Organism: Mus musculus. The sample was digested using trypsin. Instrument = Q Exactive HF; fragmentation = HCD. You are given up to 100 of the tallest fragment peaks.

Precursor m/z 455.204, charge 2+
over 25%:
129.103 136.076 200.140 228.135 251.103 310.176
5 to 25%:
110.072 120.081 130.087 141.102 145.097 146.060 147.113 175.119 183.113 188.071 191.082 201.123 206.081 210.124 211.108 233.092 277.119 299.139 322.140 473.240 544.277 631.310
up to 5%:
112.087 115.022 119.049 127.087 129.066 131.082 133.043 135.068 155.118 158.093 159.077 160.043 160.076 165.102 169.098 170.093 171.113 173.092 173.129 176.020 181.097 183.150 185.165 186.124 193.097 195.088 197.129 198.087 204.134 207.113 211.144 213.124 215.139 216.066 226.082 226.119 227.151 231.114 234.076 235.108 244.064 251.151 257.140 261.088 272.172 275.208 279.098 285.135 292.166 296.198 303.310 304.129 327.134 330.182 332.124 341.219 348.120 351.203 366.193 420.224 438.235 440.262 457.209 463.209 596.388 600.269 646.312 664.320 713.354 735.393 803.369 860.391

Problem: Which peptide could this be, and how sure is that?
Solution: DYSAYYK, confident

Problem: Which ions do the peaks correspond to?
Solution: 136.076 is Y immonium, 251.103 is a2, 129.103 is y1-H2O, 310.176 is y2, 147.113 is y1, 130.087 is y1-NH3, 322.140 is YSA internal, 631.310 is y5, 473.240 is y3, 299.139 is YY-CO internal, 544.277 is y4, 292.166 is y2-H2O, 207.113 is AY-CO internal, 159.077 is SA internal, 304.129 is YSA-H2O internal, 131.082 is SA-CO internal, 348.120 is b3-H2O, 327.134 is YY internal, 235.108 is AY internal, 261.088 is b2-H2O, 279.098 is b2

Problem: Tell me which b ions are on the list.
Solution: b2.

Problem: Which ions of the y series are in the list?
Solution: y1, y2, y3, y4 and y5.

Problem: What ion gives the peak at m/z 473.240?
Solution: m/z 473.240 is assigned as y3, that is, the last 3 residues (YYK), charge 1+.

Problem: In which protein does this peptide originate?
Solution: Keratin, type I cytoskeletal 13 (Krt13, P08730), residues 143 to 149.